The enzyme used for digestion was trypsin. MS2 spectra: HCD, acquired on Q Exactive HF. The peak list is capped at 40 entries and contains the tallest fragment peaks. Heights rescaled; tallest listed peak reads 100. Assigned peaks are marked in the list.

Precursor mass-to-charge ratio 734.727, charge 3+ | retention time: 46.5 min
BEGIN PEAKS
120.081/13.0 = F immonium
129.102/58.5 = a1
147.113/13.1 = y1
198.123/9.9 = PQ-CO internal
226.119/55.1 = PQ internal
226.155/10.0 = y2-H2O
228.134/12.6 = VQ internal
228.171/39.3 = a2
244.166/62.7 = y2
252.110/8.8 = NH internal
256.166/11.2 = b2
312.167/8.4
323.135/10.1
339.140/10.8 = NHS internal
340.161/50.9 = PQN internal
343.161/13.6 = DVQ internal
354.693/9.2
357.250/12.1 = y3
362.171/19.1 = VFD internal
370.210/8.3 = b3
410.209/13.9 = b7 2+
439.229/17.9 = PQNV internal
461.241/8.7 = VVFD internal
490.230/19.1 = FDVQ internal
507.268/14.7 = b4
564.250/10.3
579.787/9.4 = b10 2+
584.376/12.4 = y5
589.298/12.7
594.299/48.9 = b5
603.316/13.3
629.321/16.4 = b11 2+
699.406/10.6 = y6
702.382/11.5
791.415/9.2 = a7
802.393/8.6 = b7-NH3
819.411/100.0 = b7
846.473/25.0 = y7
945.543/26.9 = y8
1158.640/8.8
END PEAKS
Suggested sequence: [Carbamidomethyl]-VVNHSPQPQNVVFDVQIPK
Reliability: 0.70
Other contenders: other, probability 0.30